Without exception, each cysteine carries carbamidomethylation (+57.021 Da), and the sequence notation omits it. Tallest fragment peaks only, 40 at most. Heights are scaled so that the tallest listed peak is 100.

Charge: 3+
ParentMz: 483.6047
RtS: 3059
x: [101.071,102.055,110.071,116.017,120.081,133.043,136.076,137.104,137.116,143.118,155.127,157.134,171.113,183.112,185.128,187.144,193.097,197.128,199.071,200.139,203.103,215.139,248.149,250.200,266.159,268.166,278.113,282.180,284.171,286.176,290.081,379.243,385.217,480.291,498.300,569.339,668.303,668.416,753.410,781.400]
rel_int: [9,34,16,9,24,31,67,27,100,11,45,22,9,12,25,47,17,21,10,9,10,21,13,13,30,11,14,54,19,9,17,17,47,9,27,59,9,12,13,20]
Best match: LK[Label:13C(6)15N(2)]EICEVALTEK[Label:13C(6)15N(2)] - 99%
Modified residues: a heavy SILAC label on K2 and a heavy SILAC label on K12
Explained intensity: 50%
Stretches of unproven order: L1-K2, I4-E6
Fragment matches: 102.055 (imm(E)), 133.043 (imm(C(cam))), 137.116 (y(1)-H2O), 155.127 (y(1)), 250.200 (b(2)), 266.159 (y(2)-H2O), 268.166 (ALT-H2O internal), 284.171 (y(2)), 286.176 (ALT internal), 379.243 (b(3)), 385.217 (y(3)), 480.291 (y(4)-H2O), 498.300 (y(4)), 569.339 (y(5)), 753.410 (a(6)), 781.400 (b(6))

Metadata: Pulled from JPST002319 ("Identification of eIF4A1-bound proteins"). Organism(s): Homo sapiens. Experimental condition: strain: HEK293; material: cells; extract: streptavidin pulldown; silac mix: light naive cells vs heavy SBP-tagged eIF4A1-expressing cells. Digestion protease: trypsin. Instrument for these spectra: Q Exactive.